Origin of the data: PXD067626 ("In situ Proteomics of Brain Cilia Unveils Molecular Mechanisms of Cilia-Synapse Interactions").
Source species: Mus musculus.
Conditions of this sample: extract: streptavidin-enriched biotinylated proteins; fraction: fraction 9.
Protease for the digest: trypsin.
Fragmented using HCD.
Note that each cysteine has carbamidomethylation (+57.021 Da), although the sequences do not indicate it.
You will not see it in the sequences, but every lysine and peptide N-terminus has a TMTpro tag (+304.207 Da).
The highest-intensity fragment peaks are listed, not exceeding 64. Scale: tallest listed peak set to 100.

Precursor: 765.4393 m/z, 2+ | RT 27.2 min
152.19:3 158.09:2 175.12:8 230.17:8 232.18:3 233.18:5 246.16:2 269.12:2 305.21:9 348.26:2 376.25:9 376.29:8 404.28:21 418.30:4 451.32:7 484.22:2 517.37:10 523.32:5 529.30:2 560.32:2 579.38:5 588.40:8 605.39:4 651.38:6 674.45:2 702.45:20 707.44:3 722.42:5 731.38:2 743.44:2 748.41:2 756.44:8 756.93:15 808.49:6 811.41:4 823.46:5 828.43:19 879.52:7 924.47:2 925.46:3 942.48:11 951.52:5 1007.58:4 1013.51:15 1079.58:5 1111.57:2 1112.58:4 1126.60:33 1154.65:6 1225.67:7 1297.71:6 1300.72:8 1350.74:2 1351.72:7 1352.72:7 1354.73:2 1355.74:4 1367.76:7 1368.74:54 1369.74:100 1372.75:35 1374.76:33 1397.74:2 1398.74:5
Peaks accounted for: 175.12 (y1) | 246.16 (y2) | 560.32 (y5) | 731.38 (y7) | 828.43 (y8) | 942.48 (y9) | 1013.51 (y10) | 1126.60 (y11) | 404.28 (b1) | 517.37 (b2) | 588.40 (b3) | 702.45 (b4) | 158.09 (y1-NH3) | 811.41 (y8-NH3) | 925.46 (y9-NH3) | 376.29 (a1) | 674.45 (a4) | 756.44 (parent-H2O++) | 756.93 (parent-NH3++) | 269.12 (internal-NPG) | 484.22 (internal-PGNSQ) | 305.21 (cleaved tag)
Peptide call: VLANPGNSQVAR
Confidence: almost certain
Next best: n/a
PTMs: only the fixed ones
Theoretical neutral mass: 1528.8646 Da
Explained intensity: 34%
Backbone bonds with an ion: 8 of 11
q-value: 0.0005
Taxon: Mus musculus
Stretches of unproven order: G6-N7, S8-V10